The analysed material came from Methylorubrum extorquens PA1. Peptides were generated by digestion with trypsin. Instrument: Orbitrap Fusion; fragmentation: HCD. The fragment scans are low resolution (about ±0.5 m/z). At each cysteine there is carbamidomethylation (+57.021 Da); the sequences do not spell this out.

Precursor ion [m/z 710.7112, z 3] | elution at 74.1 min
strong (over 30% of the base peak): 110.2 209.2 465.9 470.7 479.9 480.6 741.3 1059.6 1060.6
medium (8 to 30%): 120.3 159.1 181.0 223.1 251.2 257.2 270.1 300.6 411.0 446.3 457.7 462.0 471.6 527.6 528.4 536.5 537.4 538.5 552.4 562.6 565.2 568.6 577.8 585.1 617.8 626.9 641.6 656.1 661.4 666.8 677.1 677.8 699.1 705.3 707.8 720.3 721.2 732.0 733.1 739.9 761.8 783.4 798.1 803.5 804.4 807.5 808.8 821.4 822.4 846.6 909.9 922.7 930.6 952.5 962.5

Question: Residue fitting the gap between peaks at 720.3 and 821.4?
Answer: The gap equals 101.1 and corresponds to threonine (T), which has a residue mass of 101.0.

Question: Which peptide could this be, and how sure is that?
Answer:
1) HATIEPATHLPLAQLHFFS 99%

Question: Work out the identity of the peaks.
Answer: 479.9 b9++; 1059.6 y9; 741.3 b14++ or y13++; 209.2 b2; 110.2 immonium H; 1060.6 y9 13C; 536.5 b10++; 821.4 b8; 552.4 b5; 677.1 b13++; 120.3 immonium F; 641.6 b12++ or y17+++; 803.5 b8-H2O; 962.5 y8; 585.1 b11++; 720.3 b7

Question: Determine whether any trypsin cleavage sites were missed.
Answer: The peptide contains none.

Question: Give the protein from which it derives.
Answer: Urease subunit alpha (ureC, A0A1S1P8W5), residues 554 to 572.

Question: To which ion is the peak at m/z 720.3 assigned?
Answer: It is b7 at m/z 720.3: the first 7 residues (HATIEPA), charge 1+.